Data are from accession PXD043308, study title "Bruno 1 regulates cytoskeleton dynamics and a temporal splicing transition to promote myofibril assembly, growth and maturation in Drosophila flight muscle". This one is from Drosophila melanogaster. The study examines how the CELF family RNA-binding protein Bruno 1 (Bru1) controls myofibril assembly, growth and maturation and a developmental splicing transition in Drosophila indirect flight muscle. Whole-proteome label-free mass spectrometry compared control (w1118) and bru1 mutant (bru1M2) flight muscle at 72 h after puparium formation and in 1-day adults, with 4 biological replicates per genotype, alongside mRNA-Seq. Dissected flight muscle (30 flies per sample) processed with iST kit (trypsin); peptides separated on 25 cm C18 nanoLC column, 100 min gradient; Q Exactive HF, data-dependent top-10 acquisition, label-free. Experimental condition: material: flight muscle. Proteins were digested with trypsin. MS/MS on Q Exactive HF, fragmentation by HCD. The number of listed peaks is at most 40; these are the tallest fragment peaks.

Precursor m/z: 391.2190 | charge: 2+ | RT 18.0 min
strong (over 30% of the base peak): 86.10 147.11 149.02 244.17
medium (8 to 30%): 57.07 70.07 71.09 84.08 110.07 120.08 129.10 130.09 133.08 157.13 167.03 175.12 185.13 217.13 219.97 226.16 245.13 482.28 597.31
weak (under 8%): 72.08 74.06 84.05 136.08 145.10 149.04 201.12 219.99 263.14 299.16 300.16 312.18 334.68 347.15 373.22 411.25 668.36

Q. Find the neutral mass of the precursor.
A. Mass (neutral) 780.423 Da, computed as (m/z − 1.00728) × 2.

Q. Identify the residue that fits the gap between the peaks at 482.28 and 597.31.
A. Peak-to-peak difference 115.03; matches aspartate (D), residue mass 115.03.

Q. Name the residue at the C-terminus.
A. It is arginine (R).

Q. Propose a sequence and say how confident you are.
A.
1) IADAVHR [99%]

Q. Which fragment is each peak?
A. {"y1": 175.12, "y2": 312.18, "y3": 411.25, "y4": 482.28, "y5": 597.31, "y5(2+)": 299.16, "y6": 668.36, "y6(2+)": 334.68, "b2": 185.13, "b3": 300.16, "a2": 157.13, "imm(V)": 72.08, "imm(L/I)": 86.10, "imm(H)": 110.07}

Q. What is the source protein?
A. GH18178p (CG16826, Q8MR56), residues 85 to 91 (other genes whose proteins hold it: 1).

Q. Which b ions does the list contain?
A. b2 and b3.